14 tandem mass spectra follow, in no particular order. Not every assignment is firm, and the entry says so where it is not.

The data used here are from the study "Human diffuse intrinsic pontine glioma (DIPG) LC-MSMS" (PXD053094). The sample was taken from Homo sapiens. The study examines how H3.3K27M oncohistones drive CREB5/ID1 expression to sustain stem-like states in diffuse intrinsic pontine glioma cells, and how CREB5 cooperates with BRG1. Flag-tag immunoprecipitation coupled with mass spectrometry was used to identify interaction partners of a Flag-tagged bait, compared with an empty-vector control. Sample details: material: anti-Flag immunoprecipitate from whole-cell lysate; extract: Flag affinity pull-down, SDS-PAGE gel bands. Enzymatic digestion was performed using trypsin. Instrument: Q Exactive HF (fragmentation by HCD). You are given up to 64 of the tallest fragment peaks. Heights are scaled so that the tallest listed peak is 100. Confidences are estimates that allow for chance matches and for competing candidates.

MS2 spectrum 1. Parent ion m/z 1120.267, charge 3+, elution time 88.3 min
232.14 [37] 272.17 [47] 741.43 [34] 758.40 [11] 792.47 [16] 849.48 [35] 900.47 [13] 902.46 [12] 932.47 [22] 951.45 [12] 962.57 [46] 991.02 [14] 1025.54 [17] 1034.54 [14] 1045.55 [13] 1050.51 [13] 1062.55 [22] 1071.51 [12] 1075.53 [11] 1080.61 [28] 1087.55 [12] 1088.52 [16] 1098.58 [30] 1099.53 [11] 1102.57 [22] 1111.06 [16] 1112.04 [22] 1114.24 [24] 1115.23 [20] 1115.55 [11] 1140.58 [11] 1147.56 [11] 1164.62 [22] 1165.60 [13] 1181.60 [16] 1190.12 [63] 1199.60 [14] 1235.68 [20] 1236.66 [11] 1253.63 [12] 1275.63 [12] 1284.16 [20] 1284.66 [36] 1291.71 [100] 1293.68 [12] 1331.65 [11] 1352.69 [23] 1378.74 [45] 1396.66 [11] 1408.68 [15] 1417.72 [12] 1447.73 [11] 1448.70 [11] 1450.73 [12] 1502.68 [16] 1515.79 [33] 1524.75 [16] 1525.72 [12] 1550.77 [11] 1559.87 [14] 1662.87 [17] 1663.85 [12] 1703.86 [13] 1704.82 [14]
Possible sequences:
#1 VLLSLEHGLW(ox)APNLHFHSPNPEIPALLDGR	toss-up
Annotated peaks: 232.14 is y2, 741.43 is y7, 758.40 is y14^2+, 792.47 is b7, 849.48 is b8, 900.47 is y16^2+, 962.57 is b9, 991.02 is b17^2+, 1025.54 is b18-H2O^2+, 1034.54 is b18^2+, 1062.55 is y19^2+, 1080.61 is y10, 1114.24 is precursor-H2O^3+, 1190.12 is y21-H2O^2+, 1235.68 is b11, 1275.63 is y23-NH3^2+, 1284.16 is y23^2+, 1284.66 is y23^2+ 13C, 1291.71 is y12, 1352.69 is y24^2+, 1378.74 is y13, 1408.68 is y25-NH3^2+, 1515.79 is y14, 1559.87 is b14, 1662.87 is y15

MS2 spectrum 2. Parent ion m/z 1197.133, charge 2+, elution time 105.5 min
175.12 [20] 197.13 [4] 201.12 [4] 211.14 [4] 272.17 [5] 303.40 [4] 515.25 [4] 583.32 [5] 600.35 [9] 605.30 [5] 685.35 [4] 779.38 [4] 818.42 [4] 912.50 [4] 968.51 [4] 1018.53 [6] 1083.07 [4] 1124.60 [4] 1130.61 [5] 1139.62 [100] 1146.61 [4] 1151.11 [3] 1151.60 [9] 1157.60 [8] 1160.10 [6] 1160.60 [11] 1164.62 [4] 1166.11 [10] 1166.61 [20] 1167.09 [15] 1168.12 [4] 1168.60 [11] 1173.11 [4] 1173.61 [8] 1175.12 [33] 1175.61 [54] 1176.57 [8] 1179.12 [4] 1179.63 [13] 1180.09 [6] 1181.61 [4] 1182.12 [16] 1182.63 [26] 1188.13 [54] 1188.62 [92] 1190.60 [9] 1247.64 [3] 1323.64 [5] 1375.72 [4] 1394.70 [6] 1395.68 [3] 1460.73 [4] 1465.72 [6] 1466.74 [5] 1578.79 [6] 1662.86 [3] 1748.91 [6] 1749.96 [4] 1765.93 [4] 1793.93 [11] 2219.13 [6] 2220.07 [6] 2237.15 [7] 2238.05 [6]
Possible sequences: none found

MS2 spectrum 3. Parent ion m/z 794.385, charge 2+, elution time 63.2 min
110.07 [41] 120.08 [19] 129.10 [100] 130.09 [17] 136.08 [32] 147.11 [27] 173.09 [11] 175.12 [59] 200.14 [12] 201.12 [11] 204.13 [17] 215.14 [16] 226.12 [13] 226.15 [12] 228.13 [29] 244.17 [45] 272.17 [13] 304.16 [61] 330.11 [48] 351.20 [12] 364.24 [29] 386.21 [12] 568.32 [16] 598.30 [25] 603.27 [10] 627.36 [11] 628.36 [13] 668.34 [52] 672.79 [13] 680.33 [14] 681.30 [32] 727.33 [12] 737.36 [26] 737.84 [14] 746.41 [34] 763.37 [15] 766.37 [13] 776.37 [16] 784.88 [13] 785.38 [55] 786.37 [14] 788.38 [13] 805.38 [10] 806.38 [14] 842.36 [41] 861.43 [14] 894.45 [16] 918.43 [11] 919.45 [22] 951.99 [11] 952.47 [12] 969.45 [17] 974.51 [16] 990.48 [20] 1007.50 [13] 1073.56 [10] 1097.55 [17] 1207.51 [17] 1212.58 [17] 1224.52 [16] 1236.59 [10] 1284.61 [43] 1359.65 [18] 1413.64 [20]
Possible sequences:
#1 LIHPDEDISLEER and a sodium ion in place of a proton (+21.982 Da), position not fixed by the fragments	very likely
Annotated peaks: 110.07 is Imm-H, 175.12 is y1, 304.16 is y2, 364.24 is b3, 598.30 is b5, 672.79 is y11-NH3^2+, 681.30 is y11^2+, 727.33 is b6, 737.84 is y12^2+, 746.41 is y6, 785.38 is precursor-H2O^2+, 842.36 is b7, 861.43 is y7, 990.48 is y8, 1207.51 is y10-NH3, 1224.52 is y10, 1284.61 is b11, 1413.64 is b12

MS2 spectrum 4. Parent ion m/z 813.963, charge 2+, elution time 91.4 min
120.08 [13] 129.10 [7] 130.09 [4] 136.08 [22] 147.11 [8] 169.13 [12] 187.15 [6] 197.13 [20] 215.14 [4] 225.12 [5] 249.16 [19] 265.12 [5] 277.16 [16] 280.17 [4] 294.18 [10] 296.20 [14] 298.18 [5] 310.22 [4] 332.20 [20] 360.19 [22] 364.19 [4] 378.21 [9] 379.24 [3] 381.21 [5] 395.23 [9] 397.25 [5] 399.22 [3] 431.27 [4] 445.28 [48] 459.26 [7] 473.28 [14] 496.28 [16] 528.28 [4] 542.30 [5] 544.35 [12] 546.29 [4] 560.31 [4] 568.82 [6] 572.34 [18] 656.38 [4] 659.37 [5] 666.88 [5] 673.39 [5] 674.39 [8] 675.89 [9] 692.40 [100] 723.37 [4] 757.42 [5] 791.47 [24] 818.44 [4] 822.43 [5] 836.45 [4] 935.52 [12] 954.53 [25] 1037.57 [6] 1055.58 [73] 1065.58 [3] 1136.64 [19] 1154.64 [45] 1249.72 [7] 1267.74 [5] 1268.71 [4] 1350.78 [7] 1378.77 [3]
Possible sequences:
#1 LYT(-h2o)LVTYVPVTTFK	likely
Annotated peaks: 120.08 is Imm-F, 129.10 is y1-H2O, 130.09 is y1-NH3, 136.08 is Imm-Y, 147.11 is y1, 169.13 is internal-T(-h2o)L-CO, 197.13 is internal-T(-h2o)L, 249.16 is a2, 265.12 is internal-TY, 277.16 is b2, 280.17 is internal-PVT-H2O, 294.18 is y2, 296.20 is internal-T(-h2o)LV, 298.18 is internal-PVT, 332.20 is a3, 360.19 is b3, 364.19 is internal-VTY, 378.21 is y3-NH3, 395.23 is y3, 397.25 is internal-T(-h2o)LVT, 399.22 is internal-PVTT, 445.28 is a4, 459.26 is internal-YT(-h2o)LV, 473.28 is b4, 496.28 is y4, 544.35 is a5, 546.29 is internal-PVTTF, 568.82 is y10-H2O^2+, 572.34 is b5, 666.88 is y12-H2O^2+, 673.39 is b6, 674.39 is y6-H2O, 675.89 is y12^2+, 692.40 is y6, 757.42 is y13^2+, 791.47 is y7, 818.44 is b7-H2O, 836.45 is b7, 935.52 is b8, 954.53 is y8, 1037.57 is y9-H2O, 1055.58 is y9, 1136.64 is y10-H2O, 1154.64 is y10, 1249.72 is y11-H2O, 1267.74 is y11, 1350.78 is y12

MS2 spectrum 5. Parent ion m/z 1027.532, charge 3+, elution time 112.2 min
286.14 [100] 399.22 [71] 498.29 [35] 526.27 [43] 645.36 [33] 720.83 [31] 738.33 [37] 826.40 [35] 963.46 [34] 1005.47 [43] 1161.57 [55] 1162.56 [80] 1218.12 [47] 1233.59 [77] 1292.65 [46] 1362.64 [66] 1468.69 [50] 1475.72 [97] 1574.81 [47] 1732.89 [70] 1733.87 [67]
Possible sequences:
#1 GDLLVFLSGMAEISAVLEAAQTYASHTQR as its M+2 isotope	very likely
Annotated peaks: 286.14 is b3, 399.22 is b4, 498.29 is b5, 645.36 is b6, 963.46 is y8, 1162.56 is y10, 1233.59 is b12, 1362.64 is y12, 1475.72 is y13, 1574.81 is y14, 1732.89 is y16

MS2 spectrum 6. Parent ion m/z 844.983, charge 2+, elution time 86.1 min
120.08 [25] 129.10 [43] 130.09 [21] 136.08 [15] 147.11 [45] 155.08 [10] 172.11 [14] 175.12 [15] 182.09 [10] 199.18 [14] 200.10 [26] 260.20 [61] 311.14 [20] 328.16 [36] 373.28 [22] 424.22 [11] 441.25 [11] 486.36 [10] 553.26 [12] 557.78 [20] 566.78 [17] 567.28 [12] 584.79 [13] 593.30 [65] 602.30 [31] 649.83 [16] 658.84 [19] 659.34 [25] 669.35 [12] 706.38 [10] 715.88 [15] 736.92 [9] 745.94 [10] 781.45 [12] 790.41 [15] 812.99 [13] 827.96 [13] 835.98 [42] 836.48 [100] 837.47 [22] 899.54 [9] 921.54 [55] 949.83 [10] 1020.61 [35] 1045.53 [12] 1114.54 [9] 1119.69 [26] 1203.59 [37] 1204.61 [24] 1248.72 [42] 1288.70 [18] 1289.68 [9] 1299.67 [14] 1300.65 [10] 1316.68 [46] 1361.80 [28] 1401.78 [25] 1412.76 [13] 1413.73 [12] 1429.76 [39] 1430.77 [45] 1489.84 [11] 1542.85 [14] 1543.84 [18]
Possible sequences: unassigned

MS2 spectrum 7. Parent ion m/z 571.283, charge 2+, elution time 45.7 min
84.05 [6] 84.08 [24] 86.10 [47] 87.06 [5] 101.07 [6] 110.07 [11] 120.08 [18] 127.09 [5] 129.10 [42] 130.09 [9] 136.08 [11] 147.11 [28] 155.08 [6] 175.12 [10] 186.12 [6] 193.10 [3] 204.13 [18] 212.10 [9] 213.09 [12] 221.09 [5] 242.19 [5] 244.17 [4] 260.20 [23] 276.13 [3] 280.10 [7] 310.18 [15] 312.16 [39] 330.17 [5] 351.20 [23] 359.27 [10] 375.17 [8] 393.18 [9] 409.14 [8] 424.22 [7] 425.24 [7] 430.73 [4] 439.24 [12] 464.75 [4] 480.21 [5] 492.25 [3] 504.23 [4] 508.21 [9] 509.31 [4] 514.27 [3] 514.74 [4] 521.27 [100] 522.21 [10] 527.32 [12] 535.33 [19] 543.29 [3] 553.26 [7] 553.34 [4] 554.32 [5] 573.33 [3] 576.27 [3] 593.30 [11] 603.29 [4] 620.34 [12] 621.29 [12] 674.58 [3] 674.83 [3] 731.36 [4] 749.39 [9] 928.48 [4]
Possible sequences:
#1 LC(triox)KEVPNYK	very likely
Annotated peaks: 84.05 is Imm-E-H2O, 84.08 is Imm-K-NH3, 86.10 is Imm-L/I, 87.06 is Imm-N, 129.10 is y1-H2O, 130.09 is y1-NH3, 136.08 is Imm-Y, 147.11 is y1, 212.10 is internal-PN, 280.10 is internal-C(triox)K, 310.18 is y2, 375.17 is b3-H2O, 393.18 is b3, 409.14 is internal-C(triox)KE, 424.22 is y3, 430.73 is y7-NH3^2+, 439.24 is y7^2+, 508.21 is internal-C(triox)KEV, 514.74 is y8^2+, 521.27 is y4, 593.30 is a5, 620.34 is y5, 621.29 is b5, 731.36 is y6-H2O, 749.39 is y6

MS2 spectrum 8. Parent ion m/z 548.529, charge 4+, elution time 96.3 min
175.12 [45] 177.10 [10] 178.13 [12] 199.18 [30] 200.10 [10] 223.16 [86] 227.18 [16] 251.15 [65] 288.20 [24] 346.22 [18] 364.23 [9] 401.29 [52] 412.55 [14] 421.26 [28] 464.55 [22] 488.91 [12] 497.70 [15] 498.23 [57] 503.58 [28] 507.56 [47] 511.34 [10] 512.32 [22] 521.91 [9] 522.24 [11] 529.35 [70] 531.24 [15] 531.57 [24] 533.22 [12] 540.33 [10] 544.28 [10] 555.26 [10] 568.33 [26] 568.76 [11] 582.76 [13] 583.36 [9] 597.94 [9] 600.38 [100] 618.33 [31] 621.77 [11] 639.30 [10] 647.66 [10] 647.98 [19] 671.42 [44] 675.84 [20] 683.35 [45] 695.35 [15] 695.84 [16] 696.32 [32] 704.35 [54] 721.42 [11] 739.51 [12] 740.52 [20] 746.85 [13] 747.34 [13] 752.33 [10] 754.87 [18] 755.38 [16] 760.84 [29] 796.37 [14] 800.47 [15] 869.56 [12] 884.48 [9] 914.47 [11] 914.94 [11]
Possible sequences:
#1 HILGFDTGDAVLNEAAQILR, carrying a potassium ion in place of a proton (+37.956 Da) at an undetermined site	very likely
Annotated peaks: 175.12 is y1, 199.18 is internal-IL-CO, 200.10 is internal-AQ, 223.16 is a2, 227.18 is internal-IL, 251.15 is b2, 288.20 is y2, 346.22 is b3-H2O, 364.23 is b3, 401.29 is y3, 421.26 is b4, 497.70 is b9^2+, 511.34 is y4-H2O, 512.32 is y4-NH3, 529.35 is y4, 533.22 is b10^2+, 540.33 is a5, 544.28 is precursor-NH3^4+, 568.33 is b5, 582.76 is b11^2+, 583.36 is y5-NH3, 600.38 is y5, 639.30 is b12^2+, 671.42 is y6, 675.84 is y12^2+, 683.35 is b6, 695.35 is y13-H2O^2+, 695.84 is y13-NH3^2+, 696.32 is b13^2+, 704.35 is y13^2+, 752.33 is b14-NH3^2+, 754.87 is y14^2+, 760.84 is b14^2+, 796.37 is b15^2+, 800.47 is y7

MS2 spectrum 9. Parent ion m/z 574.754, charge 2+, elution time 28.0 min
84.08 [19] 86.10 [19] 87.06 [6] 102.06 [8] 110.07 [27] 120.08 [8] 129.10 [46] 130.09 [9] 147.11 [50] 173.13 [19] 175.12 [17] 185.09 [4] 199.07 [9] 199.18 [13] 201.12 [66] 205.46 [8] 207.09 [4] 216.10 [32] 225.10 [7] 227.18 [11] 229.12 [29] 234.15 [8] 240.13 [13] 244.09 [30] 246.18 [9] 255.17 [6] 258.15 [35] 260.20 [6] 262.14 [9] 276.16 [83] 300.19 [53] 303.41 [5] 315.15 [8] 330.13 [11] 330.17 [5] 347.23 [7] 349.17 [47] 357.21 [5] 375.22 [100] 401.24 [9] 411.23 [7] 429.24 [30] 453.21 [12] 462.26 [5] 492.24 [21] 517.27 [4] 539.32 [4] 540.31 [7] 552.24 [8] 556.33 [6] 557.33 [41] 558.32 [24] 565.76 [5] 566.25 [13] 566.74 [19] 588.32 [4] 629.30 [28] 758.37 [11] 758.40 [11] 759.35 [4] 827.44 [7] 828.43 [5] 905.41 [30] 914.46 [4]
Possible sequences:
#1 (cam)-GEFEHSETR	long shot
Annotated peaks: 87.06 is a1, 102.06 is Imm-E, 110.07 is Imm-H, 120.08 is Imm-F, 175.12 is y1, 216.10 is a2, 244.09 is b2, 315.15 is y5^2+, 453.21 is y7^2+, 492.24 is y4, 629.30 is y5, 905.41 is y7

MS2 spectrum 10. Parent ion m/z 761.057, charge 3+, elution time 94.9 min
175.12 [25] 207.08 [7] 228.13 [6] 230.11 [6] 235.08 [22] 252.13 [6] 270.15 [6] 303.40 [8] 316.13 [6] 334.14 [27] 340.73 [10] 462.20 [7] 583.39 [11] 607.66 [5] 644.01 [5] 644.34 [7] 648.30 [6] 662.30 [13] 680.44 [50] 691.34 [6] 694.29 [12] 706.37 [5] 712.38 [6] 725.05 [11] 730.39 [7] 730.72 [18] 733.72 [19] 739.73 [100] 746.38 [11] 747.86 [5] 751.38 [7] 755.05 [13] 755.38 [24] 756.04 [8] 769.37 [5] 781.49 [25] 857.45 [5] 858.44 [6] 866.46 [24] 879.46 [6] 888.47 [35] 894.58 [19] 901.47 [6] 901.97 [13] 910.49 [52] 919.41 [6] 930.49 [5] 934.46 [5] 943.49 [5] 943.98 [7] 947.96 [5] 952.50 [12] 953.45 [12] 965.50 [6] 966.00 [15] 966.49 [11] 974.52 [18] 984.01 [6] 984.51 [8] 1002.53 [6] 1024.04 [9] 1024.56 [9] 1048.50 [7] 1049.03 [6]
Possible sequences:
#1 M(ox)SVQPTVSLGGFEITPPVVLR with a calcium ion in place of two protons (+37.947 Da) (unlocalised)	toss-up
Annotated peaks: 175.12 is y1, 207.08 is a2, 228.13 is internal-VQ, 235.08 is b2, 270.15 is b3-CH4SO, 316.13 is b3-H2O, 334.14 is b3, 340.73 is y6^2+, 462.20 is b4, 583.39 is y5, 680.44 is y6, 739.73 is precursor-CH4SO^3+, 755.05 is precursor-H2O^3+, 755.38 is precursor-NH3^3+, 781.49 is y7, 894.58 is y8, 901.47 is y17-H2O^2+, 901.97 is y17-NH3^2+, 910.49 is y17^2+, 965.50 is y18-H2O^2+, 966.00 is y18-NH3^2+, 974.52 is y18^2+

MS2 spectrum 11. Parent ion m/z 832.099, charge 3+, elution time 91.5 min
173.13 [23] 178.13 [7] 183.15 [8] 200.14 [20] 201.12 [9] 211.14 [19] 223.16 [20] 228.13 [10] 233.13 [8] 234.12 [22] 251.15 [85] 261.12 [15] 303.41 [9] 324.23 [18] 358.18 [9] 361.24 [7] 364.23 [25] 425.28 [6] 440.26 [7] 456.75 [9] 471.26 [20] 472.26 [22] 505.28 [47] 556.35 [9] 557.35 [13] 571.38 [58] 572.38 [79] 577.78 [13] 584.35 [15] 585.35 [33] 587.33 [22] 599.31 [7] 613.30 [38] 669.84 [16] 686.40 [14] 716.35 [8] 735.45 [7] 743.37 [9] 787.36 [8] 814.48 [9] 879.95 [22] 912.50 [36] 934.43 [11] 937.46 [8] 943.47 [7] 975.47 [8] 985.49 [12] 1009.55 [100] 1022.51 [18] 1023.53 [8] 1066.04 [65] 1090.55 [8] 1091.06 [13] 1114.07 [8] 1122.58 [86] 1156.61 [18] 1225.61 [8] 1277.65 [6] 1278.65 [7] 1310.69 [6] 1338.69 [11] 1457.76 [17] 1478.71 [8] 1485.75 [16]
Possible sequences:
#1 LHLSGIDANPNALFPPVEFPAPR with a sodium ion in place of a proton (+21.982 Da) (unlocalised)	very likely
Annotated peaks: 173.13 is internal-LS-CO, 201.12 is internal-LS, 223.16 is a2, 251.15 is b2, 364.23 is b3, 440.26 is y4, 456.75 is y8^2+, 505.28 is y9^2+, 577.78 is b11^2+, 587.33 is y5, 613.30 is b12^2+, 669.84 is b13^2+, 743.37 is b14^2+, 912.50 is y8, 937.46 is y17^2+, 943.47 is b9, 985.49 is y18-NH3^2+, 1009.55 is y9, 1022.51 is y19^2+, 1066.04 is y20^2+, 1114.07 is y21-NH3^2+, 1122.58 is y21^2+, 1156.61 is y10, 1225.61 is b12, 1310.69 is a13, 1338.69 is b13, 1457.76 is a14, 1485.75 is b14

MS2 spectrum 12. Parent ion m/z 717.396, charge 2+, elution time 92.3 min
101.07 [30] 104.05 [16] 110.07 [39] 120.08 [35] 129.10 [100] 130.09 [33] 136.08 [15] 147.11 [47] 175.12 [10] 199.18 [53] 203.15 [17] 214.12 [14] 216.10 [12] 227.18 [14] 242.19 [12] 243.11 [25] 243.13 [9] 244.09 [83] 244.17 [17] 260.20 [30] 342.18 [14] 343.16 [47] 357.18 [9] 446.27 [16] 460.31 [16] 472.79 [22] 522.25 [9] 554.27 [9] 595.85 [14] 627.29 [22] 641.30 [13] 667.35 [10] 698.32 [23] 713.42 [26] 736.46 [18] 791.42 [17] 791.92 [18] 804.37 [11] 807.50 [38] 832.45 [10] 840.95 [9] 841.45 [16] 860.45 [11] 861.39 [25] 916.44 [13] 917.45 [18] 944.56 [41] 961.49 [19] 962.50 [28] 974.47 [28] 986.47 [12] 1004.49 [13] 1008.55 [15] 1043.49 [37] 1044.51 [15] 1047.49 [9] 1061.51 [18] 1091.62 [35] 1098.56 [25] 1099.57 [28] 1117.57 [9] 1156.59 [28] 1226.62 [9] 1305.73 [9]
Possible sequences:
#1 (cam)-ADVFHAYLSLLK	very likely
Annotated peaks: 101.07 is a1, 110.07 is Imm-H, 120.08 is Imm-F, 129.10 is y1-H2O, 130.09 is y1-NH3, 136.08 is Imm-Y, 147.11 is y1, 199.18 is internal-LL-CO, 216.10 is a2, 227.18 is internal-LL, 242.19 is y2-H2O, 244.09 is b2, 260.20 is y2, 343.16 is b3, 460.31 is y4, 472.79 is y8^2+, 522.25 is b9-H2O^2+, 595.85 is y10^2+, 627.29 is b5, 698.32 is b6, 736.46 is y6, 807.50 is y7, 861.39 is b7, 944.56 is y8, 974.47 is b8, 1043.49 is b9-H2O, 1061.51 is b9, 1091.62 is y9, 1156.59 is b10-H2O, 1305.73 is y11

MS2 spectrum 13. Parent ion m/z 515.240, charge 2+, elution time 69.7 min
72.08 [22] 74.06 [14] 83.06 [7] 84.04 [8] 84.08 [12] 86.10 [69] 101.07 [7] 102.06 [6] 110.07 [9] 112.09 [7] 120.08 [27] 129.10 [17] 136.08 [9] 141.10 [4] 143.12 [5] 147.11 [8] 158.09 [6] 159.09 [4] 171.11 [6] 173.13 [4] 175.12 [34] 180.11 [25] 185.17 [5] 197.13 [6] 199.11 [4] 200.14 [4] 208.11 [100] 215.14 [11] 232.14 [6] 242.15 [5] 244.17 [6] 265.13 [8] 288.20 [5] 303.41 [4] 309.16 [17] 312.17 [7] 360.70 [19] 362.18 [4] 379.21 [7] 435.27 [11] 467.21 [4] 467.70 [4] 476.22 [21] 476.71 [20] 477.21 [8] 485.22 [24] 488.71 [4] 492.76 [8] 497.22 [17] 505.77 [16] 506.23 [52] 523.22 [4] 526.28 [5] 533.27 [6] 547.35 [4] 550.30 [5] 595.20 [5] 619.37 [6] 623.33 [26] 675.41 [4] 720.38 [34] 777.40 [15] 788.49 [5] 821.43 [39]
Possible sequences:
#1 QLAEDFLR plus a calcium ion in place of two protons (+37.947 Da), site not determined	likely
Annotated peaks: 84.04 is Imm-Q-NH3, 86.10 is Imm-L/I, 101.07 is a1, 112.09 is Imm-R-NH3, 120.08 is Imm-F, 158.09 is y1-NH3, 175.12 is y1, 242.15 is b2, 288.20 is y2, 435.27 is y3, 506.23 is precursor-H2O^2+, 533.27 is y4-NH3, 550.30 is y4, 595.20 is b5

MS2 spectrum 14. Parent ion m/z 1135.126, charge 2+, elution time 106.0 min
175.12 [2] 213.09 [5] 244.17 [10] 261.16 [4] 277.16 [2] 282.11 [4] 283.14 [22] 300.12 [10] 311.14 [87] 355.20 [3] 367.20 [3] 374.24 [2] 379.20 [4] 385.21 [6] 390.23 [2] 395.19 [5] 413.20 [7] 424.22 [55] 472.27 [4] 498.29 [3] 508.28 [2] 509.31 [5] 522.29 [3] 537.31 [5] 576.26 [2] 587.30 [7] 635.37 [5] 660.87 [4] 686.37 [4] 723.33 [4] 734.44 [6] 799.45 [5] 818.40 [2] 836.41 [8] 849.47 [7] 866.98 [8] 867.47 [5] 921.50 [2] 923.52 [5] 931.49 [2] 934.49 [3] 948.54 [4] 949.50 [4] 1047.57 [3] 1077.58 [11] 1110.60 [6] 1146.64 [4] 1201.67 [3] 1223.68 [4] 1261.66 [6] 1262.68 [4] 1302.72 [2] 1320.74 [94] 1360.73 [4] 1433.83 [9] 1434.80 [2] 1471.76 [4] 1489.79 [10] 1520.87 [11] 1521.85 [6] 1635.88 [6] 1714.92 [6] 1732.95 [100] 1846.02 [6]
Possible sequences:
#1 YFILPDSLPLD(-h2o)TLLVDVEPK	toss-up
#2 YFILPDSLPLDT(-h2o)LLVDVEPK	toss-up
The site of the modification is ambiguous.
Annotated peaks, assuming the first: 213.09 is internal-PD, 244.17 is y2, 261.16 is internal-FI, 282.11 is internal-PDS-H2O, 283.14 is a2, 300.12 is internal-PDS, 311.14 is b2, 355.20 is y3-H2O, 374.24 is internal-FIL, 413.20 is internal-LPDS, 424.22 is b3, 472.27 is y4, 509.31 is a4, 522.29 is internal-PLD(-h2o)TL, 537.31 is b4, 587.30 is y5, 660.87 is y12^2+, 686.37 is y6, 799.45 is y7, 818.40 is b7-H2O, 836.41 is b7, 866.98 is y16^2+, 923.52 is y17^2+, 931.49 is b8-H2O, 949.50 is b8, 1110.60 is y10, 1223.68 is y11, 1302.72 is y12-H2O, 1320.74 is y12, 1433.83 is y13, 1520.87 is y14, 1635.88 is y15, 1714.92 is y16-H2O, 1732.95 is y16, 1846.02 is y17